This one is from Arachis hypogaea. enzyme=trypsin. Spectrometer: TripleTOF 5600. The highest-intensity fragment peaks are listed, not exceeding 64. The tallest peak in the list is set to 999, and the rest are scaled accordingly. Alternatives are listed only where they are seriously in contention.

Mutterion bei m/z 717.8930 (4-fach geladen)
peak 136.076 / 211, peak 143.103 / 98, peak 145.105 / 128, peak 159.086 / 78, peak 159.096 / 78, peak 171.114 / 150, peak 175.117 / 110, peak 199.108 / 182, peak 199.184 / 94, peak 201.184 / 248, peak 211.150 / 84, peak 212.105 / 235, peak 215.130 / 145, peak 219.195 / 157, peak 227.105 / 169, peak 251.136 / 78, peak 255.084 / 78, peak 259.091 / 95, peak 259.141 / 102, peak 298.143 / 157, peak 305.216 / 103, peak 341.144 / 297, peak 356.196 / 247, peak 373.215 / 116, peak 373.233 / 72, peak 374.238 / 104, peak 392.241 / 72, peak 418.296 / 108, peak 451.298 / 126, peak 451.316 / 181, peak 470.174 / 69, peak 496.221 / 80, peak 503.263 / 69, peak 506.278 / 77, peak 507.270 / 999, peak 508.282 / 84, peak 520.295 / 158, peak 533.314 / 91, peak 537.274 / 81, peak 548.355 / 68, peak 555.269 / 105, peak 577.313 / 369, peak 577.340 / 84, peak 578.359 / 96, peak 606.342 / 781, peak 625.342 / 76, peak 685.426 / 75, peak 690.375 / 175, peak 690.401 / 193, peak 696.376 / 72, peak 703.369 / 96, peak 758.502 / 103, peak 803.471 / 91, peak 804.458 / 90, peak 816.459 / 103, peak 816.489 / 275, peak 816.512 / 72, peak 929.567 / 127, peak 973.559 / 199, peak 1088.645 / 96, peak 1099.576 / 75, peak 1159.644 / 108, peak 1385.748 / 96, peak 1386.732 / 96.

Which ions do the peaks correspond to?
y1: 175.117
y3: 373.215
y4: 520.295
y5: 577.313
y6: 690.401
y7: 803.471
y11: 1159.644
y13: 1385.748
b1: 392.241
b2: 507.270
b3: 606.342
b5: 816.489
b6: 929.567
y2-NH3: 259.141
y3-NH3: 356.196
y4-NH3: 503.263
GL internal: 171.114
TP internal: 199.108
PN internal: 212.105
PE internal: 227.105
PEA internal: 298.143
PNE internal: 341.144
intact tag: 305.216

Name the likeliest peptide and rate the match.
1. (+304.21)-SDVPIITPNELPEADGLLLGFPTR - secure, 99%

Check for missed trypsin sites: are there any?
None were missed.

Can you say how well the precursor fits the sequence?
The computed m/z is 717.8970; the error is therefore -5.5 ppm.